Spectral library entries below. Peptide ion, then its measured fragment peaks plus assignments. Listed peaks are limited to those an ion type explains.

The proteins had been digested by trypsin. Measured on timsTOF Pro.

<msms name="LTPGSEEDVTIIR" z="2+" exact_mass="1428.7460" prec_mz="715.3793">
<mass>242.1125 288.1983 371.1538 500.1960 502.3340 599.3066 601.4011 615.2194 658.8361 706.3729 706.8754 845.4720 974.5106 1061.5430 1118.5625 1215.6174</mass>
<y>1.1 1.3 1.7 1.4 1.1 3.1 3.4 2.2 3.1 1.1 1.4 4.0 4.2 6.2 8.6 100.0</y>
<ion>"int. PGS" "y2" "int. PGSE" "int. PGSEE" "y4" "y11-H2O++" "y5" "int. PGSEED" "y12++" "precursor-H2O++" "precursor-H2O++ iso1" "y7" "y8" "y9" "y10" "y11"</ion>
</msms>
Probability correct: 0.99

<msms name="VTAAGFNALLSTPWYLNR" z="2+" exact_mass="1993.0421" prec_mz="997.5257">
<mass>529.2739 547.2896 565.3063 661.3282 732.3621 827.4280 845.4535 848.4377 861.9500 949.4852 958.5336 988.5123 1036.5188 1045.5581 1149.6006 1262.6759 1447.7714 1793.9222 1994.0431</mass>
<y>6.3 8.4 14.0 11.9 17.9 15.2 18.3 59.1 11.4 25.2 16.6 16.2 19.8 6.6 38.7 16.5 7.4 12.1 100.0</y>
<ion>"b6-H2O" "b6" "y4" "b7" "b8" "b9-H2O" "b9" "y6" "y15++" "y7" "b10" "precursor-H2O++" "y8" "b11" "y9" "y10" "y12" "y16" "precursor"</ion>
</msms>
Probability correct: 0.99

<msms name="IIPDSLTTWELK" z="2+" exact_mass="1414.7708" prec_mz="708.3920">
<mass>282.1071 300.1159 514.2466 575.3211 651.8469 777.4098 890.4915 977.5259 1092.5505 1171.5919 1189.6066</mass>
<y>2.0 1.9 2.6 2.4 2.8 23.7 8.3 21.4 7.0 12.4 100.0</y>
<ion>"int. PDS-H2O" "int. PDS" "int. PDSLT" "y4" "y11++" "y6" "y7" "y8" "y9" "y10-H2O" "y10"</ion>
</msms>
Probability correct: 0.99

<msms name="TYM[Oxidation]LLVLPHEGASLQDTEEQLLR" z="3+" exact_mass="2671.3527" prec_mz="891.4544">
<mass>412.1528 497.2393 525.2350 620.3080 638.3184 658.3873 709.3926 719.3750 737.3831 787.4290 850.4650 863.4224 863.9279 888.4659 1003.5018 1131.5632 1822.8911 1935.9677 2035.0382 2148.1226 2261.2017 2390.2134 2408.2417 2672.3557</mass>
<y>14.7 4.4 26.8 3.4 35.9 8.9 7.0 7.4 17.6 4.3 5.9 4.6 6.7 6.8 12.6 8.5 70.2 59.9 100.0 53.9 52.5 7.7 65.4 45.7</y>
<ion>"b3" "a4" "b4" "b5-H2O" "b5" "y5" "a6" "b6-H2O" "b6" "y6" "b7" "y15++" "y15++ iso1" "y7" "y8" "y9" "y16" "y17" "y18" "y19" "y20" "y21-H2O" "y21" "precursor"</ion>
</msms>
Probability correct: 0.99